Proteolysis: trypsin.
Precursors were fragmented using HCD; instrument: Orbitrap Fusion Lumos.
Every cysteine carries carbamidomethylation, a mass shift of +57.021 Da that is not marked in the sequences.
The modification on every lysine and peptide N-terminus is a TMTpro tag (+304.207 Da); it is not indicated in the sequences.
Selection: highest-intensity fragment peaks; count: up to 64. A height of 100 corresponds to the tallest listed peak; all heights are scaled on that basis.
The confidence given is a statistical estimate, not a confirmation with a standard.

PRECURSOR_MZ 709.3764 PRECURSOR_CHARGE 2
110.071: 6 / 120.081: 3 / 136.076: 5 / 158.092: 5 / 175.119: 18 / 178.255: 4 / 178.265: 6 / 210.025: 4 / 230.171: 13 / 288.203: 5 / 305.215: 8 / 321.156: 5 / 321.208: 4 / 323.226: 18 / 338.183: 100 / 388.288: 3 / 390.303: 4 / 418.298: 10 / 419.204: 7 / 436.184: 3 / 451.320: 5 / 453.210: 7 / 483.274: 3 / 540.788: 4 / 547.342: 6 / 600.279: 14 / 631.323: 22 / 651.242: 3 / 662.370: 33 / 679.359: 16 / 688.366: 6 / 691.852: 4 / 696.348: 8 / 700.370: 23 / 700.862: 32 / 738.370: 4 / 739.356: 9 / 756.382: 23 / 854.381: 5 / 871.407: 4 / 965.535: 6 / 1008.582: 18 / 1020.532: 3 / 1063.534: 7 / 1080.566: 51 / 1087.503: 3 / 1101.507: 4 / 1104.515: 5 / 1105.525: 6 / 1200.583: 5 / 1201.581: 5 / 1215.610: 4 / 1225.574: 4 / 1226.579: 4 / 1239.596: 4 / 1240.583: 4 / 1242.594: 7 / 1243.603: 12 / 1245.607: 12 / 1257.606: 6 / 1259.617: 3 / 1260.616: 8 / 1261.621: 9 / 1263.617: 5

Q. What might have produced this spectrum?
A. LEDFRDYR, secure

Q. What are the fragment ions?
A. 175.119 y(1), 338.183 y(2), 453.210 y(3), 756.382 y(5), 871.407 y(6), 418.298 b(1), 547.342 b(2), 662.370 b(3), 965.535 b(5), 483.274 b(5)^2, 1080.566 b(6), 540.788 b(6)^2, 158.092 y(1)-17, 321.156 y(2)-17, 436.184 y(3)-17, 738.370 y(5)-18, 739.356 y(5)-17, 854.381 y(6)-17, 1063.534 b(6)-17, 390.303 a(1), 700.370 p-18^2, 700.862 p-17^2, 419.204 internal DFR, 120.081 imm. F, 136.076 imm. Y, 305.215 whole tag

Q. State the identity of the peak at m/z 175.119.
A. m/z 175.119 corresponds to y(1), i.e. the last residue (R), charge 1+.

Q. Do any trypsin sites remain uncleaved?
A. 1, namely after R5.

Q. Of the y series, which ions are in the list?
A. y1, y2, y3, y5 and y6.

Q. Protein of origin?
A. Alpha-actinin-1 (Actn1, Q7TPR4), residues 313 to 320 (other genes whose proteins hold it: 3).